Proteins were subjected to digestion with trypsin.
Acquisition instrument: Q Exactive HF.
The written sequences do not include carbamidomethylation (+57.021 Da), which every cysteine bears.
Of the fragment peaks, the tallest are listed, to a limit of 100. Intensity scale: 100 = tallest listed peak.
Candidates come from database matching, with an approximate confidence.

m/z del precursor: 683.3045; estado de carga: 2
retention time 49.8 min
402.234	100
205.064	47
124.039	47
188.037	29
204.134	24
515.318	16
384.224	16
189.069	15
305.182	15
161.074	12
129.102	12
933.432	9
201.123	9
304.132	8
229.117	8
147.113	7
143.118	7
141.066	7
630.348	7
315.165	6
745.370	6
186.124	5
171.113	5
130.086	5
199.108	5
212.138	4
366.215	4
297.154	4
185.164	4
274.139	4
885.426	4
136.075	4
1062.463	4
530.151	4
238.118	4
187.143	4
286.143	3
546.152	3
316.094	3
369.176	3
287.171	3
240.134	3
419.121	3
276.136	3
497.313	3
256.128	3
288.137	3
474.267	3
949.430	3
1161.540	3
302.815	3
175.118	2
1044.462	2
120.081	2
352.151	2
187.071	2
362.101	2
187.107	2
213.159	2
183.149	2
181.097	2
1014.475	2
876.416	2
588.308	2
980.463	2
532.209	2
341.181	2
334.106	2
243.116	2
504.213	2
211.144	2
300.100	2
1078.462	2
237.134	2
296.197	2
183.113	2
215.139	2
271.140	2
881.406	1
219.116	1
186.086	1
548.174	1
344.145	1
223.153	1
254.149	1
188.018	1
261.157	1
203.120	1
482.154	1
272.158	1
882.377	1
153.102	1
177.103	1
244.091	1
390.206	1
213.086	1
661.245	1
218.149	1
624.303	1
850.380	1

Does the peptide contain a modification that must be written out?
Yes. What should be reported: oxidation on M2.

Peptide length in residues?
13 residues.

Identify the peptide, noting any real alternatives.
#1 GM[Oxidation]VEGMDDLPTGK (firm)

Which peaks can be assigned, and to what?
y_1-H2O at 129.102, y_1-NH3 at 130.086, b_2-CH4SO at 141.066, y_1 at 147.113, int(GM-CO) at 161.074, int(PT-CO) at 171.113, int(PT-H2O) at 181.097, int(LP-CO) at 183.149, y_2-H2O at 186.124, int(EG) at 187.071, y_2-NH3 at 187.107, int(GM) at 189.069, int(PT) at 199.108, int(VE-CO) at 201.123, y_2 at 204.134, b_2 at 205.064, int(LP) at 211.144, int(VE) at 229.117, int(PTG-H2O) at 238.118, b_3-CH4SO at 240.134, int(PTG) at 256.128, a_3 at 276.136, y_3-H2O at 287.171, b_3 at 304.132, y_3 at 305.182, int(DDL) at 344.145, int(MDD) at 362.101, b_4-CH4SO at 369.176, y_4-H2O at 384.224, y_4 at 402.234, int(GMDD) at 419.121, y_5 at 515.318, y_6 at 630.348, y_7 at 745.370, y_8 at 876.416, y_9 at 933.432, y_10-H2O at 1044.462, y_11 at 1161.540

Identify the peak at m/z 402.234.
The peak at m/z 402.234 comes from y_4, that is, the last 4 residues (PTGK), charge 1+.